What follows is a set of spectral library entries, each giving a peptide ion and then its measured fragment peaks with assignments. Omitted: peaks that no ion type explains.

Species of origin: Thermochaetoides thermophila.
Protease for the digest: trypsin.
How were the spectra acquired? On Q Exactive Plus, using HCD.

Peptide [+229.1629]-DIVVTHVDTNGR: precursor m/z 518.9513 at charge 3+
110.071/78 immonium H
112.087/2 immonium R-17
158.092/3 y1-17
175.119/7 y1
209.139/6 internal-HV-28
211.118/4 internal-TH-28
215.113/2 y2-17
230.169/7 tag ion
232.140/2 y2
237.134/5 internal-HV
239.113/7 internal-TH
329.157/3 y3-17
338.181/2 internal-VTH
345.196/10 b1
346.181/3 y3
352.161/2 internal-HVD
399.695/30 y7^2
429.219/1 y4-18
430.201/2 y4-17
430.285/6 a2
438.759/10 b6-18^2
441.212/2 y8-18^2
447.230/39 y4
447.764/15 b6^2
450.219/7 y8^2
458.280/36 b2
497.300/3 b7^2
499.754/2 y9^2
512.948/7 p-18^3
529.353/6 a3
544.247/2 y5-18
545.229/4 y5-17
554.812/8 b8^2
557.348/76 b3
562.256/84 y5
596.329/2 b9-18^2
628.422/4 a4
643.317/2 y6-18
644.297/3 y6-17
656.417/59 b4
661.325/100 y6
729.469/4 a5
739.454/34 b5-18
757.464/68 b5
781.359/2 y7-17
798.384/32 y7
881.417/2 y8-18
882.408/1 y8-17
894.521/2 b6
899.431/20 y8
998.499/5 y9
Probability: 99%

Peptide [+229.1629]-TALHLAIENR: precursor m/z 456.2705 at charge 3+
110.071/68 immonium H
112.087/2 immonium R-17
157.133/3 internal-AL-28
158.092/3 y1-17
175.119/9 y1
185.128/3 internal-AL
223.155/2 internal-LH-28
230.170/6 tag ion
243.133/1 internal-IE
251.150/2 internal-LH
272.135/6 y2-17
289.161/15 y2
326.702/29 b4^2
331.217/4 b1
374.259/3 a2
383.243/6 b5^2
401.177/3 y3-17
402.254/33 b2
418.204/7 y3
418.762/5 b6^2
426.737/3 y7^2
487.343/12 a3
514.263/2 y4-17
515.338/100 b3
531.288/19 y4
585.297/3 y5-17
602.325/58 y5
624.406/4 a4
652.397/14 b4
698.382/2 y6-17
715.409/35 y6
852.469/3 y7
Probability: 99%

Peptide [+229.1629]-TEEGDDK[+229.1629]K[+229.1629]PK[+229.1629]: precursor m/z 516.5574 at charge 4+
230.170/46 tag ion
331.216/5 b1
376.273/8 y1
396.618/100 y4^3
415.796/5 y3^2
434.961/83 y5^3
460.259/8 b2
473.330/27 y2
492.311/22 y7^3
512.057/20 p-18^4
512.307/18 p-17^4
530.969/20 b8^3
535.326/11 y8^3
578.340/12 y9^3
589.302/12 b3
617.321/4 b7^2
651.937/4 y5^2
761.351/62 b5
876.376/64 b6
Probability: 99%

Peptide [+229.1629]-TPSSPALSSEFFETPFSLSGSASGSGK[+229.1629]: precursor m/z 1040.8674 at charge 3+
120.080/60 immonium F
217.133/18 internal-PF-28
230.170/88 tag ion
245.127/17 internal-PF
277.117/15 internal-EF
295.142/13 internal-FF
314.149/21 internal-PFS-18
331.217/14 b1
332.160/19 internal-PFS
376.274/47 y1
433.296/27 y2
515.300/10 b3
520.328/13 y3
577.350/48 y4
602.333/32 b4
664.381/74 y5
735.418/41 y6
770.425/55 b6
822.455/31 y7
879.470/73 y8
883.506/52 b7
966.502/100 y9
970.535/37 b8
1034.860/17 p-18^3
1057.570/14 b9
1079.579/28 y10
1166.612/28 y11
1168.607/11 b10-18
1186.613/63 b10
1313.691/9 y12
1333.680/31 b11
1392.721/11 y13-18
1410.735/83 y13
1511.783/13 y14
1609.787/19 b13
1710.848/16 b14
Probability: 90%

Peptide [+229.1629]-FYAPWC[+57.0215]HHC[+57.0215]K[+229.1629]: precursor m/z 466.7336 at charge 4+
110.071/24 immonium H
120.080/7 immonium F
133.042/3 immonium C(cam)
136.075/30 immonium Y
159.091/6 immonium W
230.170/36 tag ion
256.144/10 internal-PW-28
270.101/4 internal-C[+57.0215]H-28
275.124/4 internal-HH
284.139/10 internal-PW
298.096/14 internal-C[+57.0215]H
337.185/17 y3^2
347.116/2 internal-WC[+57.0215]
349.243/14 a1
376.275/34 y1
377.237/73 b1
405.714/21 y4^2
418.533/11 y7^3
435.157/4 internal-C[+57.0215]HH
444.169/10 internal-PWC[+57.0215]
477.219/4 y5-17^2
484.175/6 internal-WC[+57.0215]H
485.730/27 y5^2
512.305/24 a2
536.305/53 y2
540.300/100 b2
570.256/6 y6-17^2
578.769/33 y6^2
581.229/4 internal-PWC[+57.0215]H
583.342/12 a3
611.338/52 b3
621.234/2 internal-WC[+57.0215]HH
627.296/43 y7^2
673.363/44 y3
718.287/4 internal-PWC[+57.0215]HH
810.424/13 y4
970.453/6 y5
Probability: 99%